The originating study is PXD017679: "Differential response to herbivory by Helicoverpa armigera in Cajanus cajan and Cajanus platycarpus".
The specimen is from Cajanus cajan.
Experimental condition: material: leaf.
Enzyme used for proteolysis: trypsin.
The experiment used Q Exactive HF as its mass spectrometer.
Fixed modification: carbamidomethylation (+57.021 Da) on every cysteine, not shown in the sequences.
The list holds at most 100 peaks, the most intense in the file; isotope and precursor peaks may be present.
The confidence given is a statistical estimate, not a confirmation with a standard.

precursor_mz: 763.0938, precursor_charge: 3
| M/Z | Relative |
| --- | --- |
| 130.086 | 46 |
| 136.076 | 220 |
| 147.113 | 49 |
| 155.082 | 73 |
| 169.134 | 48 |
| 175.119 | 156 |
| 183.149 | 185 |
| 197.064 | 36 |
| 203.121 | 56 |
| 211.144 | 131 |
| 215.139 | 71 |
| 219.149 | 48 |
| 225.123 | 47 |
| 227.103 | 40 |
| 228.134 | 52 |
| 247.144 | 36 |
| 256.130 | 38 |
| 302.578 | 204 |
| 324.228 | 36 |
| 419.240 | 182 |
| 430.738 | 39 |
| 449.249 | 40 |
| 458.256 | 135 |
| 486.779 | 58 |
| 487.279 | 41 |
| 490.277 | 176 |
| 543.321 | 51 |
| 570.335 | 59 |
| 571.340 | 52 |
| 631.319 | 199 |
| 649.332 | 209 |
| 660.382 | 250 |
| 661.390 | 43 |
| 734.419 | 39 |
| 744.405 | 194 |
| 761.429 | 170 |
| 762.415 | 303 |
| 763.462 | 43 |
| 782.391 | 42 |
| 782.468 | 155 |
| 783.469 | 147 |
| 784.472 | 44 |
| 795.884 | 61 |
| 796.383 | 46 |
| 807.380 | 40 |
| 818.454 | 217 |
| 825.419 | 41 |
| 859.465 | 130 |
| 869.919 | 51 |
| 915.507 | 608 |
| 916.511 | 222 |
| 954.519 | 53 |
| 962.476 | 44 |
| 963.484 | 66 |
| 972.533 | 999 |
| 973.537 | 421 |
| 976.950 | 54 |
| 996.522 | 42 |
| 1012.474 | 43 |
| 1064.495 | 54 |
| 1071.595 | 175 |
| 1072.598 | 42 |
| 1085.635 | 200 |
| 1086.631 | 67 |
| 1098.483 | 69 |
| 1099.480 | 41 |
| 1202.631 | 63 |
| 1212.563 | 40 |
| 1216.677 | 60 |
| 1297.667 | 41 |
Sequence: LPVDHSIPIIMVGPGTGLAPFR, 0.99
Elemental formula: C106H171N27O27S
Monoisotopic mass: 2286.2558 Da
Intensity explained: 51%
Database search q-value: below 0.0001
Protein match: NADPH--cytochrome P450 reductase (KK1_008496, A0A151TQI8)
Residues: 535-556
Organism: Cajanus cajan
What each peak is: 155.082 = internal GP, 175.119 = y1, 183.149 = a2, 211.144 = b2, 256.130 = internal PGT, 324.228 = internal IPI, 419.240 = y3, 449.249 = y9-H2O^2, 458.256 = y9^2, 486.779 = b9^2, 487.279 = b9^2 13C, 490.277 = y4, 543.321 = b10^2, 631.319 = b6-H2O, 649.332 = b6, 660.382 = y6, 661.390 = y6 13C, 744.405 = b7-H2O, 761.429 = y7, 818.454 = y8, 859.465 = b8, 915.507 = y9, 916.511 = y9 13C, 954.519 = y10-H2O, 1071.595 = y11, 1072.598 = y11 13C, 1085.635 = b10, 1086.631 = b10 13C, 1202.631 = y12, 1216.677 = b11